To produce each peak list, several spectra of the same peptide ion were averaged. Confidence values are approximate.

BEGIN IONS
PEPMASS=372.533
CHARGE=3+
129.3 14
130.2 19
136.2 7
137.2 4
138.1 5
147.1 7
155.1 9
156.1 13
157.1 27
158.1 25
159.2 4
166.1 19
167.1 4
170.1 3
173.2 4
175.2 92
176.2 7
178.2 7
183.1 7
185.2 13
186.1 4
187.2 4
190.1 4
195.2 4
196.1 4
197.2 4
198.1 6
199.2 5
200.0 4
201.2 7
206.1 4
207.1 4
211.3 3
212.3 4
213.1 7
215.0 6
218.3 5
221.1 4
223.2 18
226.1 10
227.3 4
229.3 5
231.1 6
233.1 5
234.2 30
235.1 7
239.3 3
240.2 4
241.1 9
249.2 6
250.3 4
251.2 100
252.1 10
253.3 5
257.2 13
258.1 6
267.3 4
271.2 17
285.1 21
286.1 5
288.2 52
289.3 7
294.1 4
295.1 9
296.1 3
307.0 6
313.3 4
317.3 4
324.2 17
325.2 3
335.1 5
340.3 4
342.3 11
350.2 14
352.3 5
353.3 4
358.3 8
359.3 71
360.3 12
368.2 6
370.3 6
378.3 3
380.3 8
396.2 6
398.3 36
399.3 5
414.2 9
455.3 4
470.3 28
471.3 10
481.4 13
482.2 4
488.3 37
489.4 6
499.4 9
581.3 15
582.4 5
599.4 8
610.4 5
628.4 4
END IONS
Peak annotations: 157.1 y1-H2O | 175.2 y1 | 223.2 a2 | 241.1 b4-H2O++ | 251.2 b2 | 271.2 y2-NH3 | 288.2 y2 | 359.3 y3 | 360.3 y3 isotope | 398.3 b3 | 399.3 b3 isotope | 470.3 y4-H2O | 488.3 y4 | 489.4 y4 isotope | 499.4 b4 | 628.4 b5
Possible sequences:
- LHFTEEALR	99%
Modifications: none; Chemical formula: C50H78N14O15; Bonds covered: 7 of 8; Stretches of unproven order: L1-H2

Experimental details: Taxonomy: Zea mays. Fragmentation used: HCD. MS2 resolution: low (0.5 m/z tolerance).